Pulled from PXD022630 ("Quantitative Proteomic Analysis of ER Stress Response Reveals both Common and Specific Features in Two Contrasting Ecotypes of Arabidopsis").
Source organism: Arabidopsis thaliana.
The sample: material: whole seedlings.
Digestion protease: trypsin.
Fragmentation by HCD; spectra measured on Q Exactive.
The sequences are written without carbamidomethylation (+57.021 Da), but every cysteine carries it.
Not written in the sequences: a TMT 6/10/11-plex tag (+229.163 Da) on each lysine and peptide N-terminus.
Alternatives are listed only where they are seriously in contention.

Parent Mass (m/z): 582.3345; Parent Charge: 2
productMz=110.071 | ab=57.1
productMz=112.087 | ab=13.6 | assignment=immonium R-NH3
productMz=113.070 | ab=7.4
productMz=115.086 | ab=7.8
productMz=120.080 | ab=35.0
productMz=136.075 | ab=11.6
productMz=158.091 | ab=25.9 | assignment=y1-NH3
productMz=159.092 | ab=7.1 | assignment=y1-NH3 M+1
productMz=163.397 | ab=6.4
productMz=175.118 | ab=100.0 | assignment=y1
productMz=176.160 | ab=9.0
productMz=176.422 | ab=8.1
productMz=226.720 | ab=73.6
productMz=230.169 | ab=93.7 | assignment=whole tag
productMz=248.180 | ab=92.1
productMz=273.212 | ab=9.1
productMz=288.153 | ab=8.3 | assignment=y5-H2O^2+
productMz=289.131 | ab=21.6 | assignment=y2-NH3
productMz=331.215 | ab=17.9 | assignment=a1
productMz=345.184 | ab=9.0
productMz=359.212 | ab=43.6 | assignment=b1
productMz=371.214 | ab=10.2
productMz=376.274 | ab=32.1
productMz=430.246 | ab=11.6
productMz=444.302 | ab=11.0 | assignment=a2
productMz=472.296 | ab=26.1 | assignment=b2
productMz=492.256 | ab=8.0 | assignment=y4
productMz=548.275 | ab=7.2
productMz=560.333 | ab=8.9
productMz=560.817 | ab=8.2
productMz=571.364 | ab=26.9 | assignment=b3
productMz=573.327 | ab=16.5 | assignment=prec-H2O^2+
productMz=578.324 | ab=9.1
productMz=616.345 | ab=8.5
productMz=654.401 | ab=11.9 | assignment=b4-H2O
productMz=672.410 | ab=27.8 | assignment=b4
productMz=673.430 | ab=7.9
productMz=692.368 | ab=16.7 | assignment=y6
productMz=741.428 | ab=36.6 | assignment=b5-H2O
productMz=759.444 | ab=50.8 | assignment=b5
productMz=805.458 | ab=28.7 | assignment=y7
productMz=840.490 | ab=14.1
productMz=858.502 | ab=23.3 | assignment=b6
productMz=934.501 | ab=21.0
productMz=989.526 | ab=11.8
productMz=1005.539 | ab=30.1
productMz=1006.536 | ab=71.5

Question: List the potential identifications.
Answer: EIVTSVMR (confidence 99%)

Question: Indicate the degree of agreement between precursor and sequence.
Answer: Calc. m/z 582.3364, error -3.3 ppm.

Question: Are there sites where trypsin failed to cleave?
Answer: Zero.

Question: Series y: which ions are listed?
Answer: y1, y4, y6 and y7.